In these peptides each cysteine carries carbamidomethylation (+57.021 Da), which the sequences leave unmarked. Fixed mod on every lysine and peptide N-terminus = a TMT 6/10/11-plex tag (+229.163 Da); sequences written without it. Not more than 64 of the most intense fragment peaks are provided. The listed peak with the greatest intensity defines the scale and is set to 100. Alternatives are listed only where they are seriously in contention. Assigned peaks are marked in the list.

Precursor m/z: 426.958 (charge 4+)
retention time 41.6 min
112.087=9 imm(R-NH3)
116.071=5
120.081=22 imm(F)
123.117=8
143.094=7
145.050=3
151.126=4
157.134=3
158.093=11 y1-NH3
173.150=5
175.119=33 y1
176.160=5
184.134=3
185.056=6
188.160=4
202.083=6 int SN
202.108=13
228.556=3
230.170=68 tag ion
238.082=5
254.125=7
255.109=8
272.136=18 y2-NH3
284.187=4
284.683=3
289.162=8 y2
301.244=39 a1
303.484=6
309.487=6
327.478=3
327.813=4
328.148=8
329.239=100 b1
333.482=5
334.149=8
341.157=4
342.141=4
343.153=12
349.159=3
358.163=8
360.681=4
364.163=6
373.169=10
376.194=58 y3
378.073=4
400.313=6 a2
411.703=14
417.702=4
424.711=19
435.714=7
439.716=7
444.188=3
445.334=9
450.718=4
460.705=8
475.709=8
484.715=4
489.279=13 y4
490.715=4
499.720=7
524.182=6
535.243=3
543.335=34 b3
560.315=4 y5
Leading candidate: VVDSGASDFAISNR with a calcium ion in place of two protons (+37.947 Da) (unlocalised) (confidence 90%)
Neutral mass: 1703.803 Da

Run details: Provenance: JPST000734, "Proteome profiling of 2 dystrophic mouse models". Sample from Mus musculus. Sample conditions: strain: C57BL/6 background; material: tibialis anterior muscle; health: mixed: healthy and Duchenne muscular dystrophy models; multiplexed genotypes: wild type, mdx, mdx52 (3 mice each); fraction: IEF fraction 21. Proteins were digested with trypsin. Note that the data were acquired on Q Exactive with HCD fragmentation.